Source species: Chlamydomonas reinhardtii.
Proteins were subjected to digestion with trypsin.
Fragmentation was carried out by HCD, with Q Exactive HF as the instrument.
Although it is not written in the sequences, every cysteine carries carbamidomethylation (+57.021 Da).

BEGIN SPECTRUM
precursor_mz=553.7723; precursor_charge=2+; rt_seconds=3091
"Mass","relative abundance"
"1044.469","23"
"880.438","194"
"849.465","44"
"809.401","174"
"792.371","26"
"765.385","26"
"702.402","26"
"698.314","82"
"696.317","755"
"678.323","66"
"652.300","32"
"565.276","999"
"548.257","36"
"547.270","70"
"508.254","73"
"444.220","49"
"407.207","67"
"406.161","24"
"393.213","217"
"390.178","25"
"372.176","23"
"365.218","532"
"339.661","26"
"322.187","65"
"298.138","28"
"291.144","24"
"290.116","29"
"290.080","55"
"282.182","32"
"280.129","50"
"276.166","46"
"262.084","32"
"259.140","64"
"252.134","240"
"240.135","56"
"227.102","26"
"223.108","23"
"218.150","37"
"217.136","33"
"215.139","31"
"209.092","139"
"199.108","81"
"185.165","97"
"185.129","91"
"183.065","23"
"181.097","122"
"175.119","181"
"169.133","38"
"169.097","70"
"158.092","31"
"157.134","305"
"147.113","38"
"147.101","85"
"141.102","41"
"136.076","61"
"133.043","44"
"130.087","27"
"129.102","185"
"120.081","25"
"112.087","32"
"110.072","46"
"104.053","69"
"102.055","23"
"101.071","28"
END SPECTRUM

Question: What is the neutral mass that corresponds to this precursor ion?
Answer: (m/z − 1.00728) × 2 = 1105.530 Da.

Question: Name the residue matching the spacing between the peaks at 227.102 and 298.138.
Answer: Gap 71.036: alanine (A), residue mass 71.037.

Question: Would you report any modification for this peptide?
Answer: No modifications to list.

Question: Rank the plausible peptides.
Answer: {"EPALMGTMTR": "99%"}

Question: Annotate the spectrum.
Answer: {"565.276": "y5", "696.317": "y6", "157.134": "int. AL-CO", "393.213": "b4-H2O", "880.438": "y8", "175.119": "y1", "809.401": "y7", "209.092": "b2-H2O", "185.129": "int. AL", "199.108": "a2", "508.254": "y4", "169.097": "int. PA", "547.270": "y5-H2O", "104.053": "imm M", "407.207": "y3", "259.140": "y2-NH3", "280.129": "b3-H2O", "276.166": "y2", "141.102": "int. PA-CO", "282.182": "int. PAL", "112.087": "imm R-NH3", "158.092": "y1-NH3", "290.116": "int. MGT", "298.138": "b3", "792.371": "y7-NH3", "227.102": "b2", "390.178": "y3-NH3", "102.055": "a1"}

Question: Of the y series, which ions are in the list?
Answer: y1, y2, y3, y4, y5, y6, y7 and y8.

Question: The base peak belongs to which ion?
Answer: m/z 565.276 is identified as y5, representing the last 5 residues (GTMTR), charge 1+.

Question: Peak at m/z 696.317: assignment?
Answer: Peak m/z 696.317 -> y6: the last 6 residues (MGTMTR), charge 1+.

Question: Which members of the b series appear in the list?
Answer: b2 and b3.